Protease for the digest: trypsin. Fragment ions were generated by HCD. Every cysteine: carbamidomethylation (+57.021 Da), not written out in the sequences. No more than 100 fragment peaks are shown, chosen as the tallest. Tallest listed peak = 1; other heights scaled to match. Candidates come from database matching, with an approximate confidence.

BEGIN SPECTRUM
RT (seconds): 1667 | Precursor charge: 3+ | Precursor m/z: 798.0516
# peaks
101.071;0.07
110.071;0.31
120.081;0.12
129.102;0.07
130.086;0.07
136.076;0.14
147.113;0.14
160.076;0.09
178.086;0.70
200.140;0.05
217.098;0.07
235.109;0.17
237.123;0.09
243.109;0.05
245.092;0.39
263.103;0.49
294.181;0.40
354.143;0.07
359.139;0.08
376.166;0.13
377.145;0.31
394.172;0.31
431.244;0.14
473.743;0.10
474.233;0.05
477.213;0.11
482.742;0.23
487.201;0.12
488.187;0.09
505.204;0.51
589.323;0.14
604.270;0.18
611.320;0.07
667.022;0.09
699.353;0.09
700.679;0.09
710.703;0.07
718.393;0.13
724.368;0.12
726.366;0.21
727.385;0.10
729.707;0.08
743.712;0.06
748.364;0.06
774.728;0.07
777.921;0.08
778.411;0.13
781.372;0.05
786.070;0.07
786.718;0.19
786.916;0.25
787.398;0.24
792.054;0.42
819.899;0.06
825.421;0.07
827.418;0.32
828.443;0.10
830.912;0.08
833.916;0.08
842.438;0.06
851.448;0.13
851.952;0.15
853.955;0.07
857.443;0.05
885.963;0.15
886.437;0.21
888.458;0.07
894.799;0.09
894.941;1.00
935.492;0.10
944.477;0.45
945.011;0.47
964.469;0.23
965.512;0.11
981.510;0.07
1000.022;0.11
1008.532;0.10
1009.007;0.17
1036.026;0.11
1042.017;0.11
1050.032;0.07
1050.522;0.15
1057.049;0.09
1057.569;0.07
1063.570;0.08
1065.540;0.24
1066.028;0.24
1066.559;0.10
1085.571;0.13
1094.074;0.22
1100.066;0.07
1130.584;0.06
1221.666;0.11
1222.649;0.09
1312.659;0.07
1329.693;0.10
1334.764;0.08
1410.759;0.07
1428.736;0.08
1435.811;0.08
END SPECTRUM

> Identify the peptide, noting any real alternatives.
(+42.01)-YGNQVSEHTLGTVHTHSAHFK - secure

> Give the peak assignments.
147.113 y1 | 294.181 y2 | 431.244 y3 | 726.366 y6 | 827.418 y7 | 964.469 y8 | 482.742 y8++ | 894.941 y16++ | 944.477 y17++ | 1065.540 y19++ | 263.103 b2 | 377.145 b3 | 505.204 b4 | 604.270 b5 | 129.102 y1-H2O | 130.086 y1-NH3 | 474.233 y8-NH3++ | 886.437 y16-NH3++ | 245.092 b2-H2O | 359.139 b3-H2O | 178.086 a1 | 235.109 a2 | 477.213 a4 | 792.054 prec-H2O+++ | 243.109 int. NQ | 354.143 int. SEH | 101.071 Imm-Q | 110.071 Imm-H | 120.081 Imm-F | 136.076 Imm-Y

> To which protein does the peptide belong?
Amine oxidase [copper-containing] 3 (AOC3, Q16853), residues 507 to 527.

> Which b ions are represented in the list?
b2, b3, b4 and b5.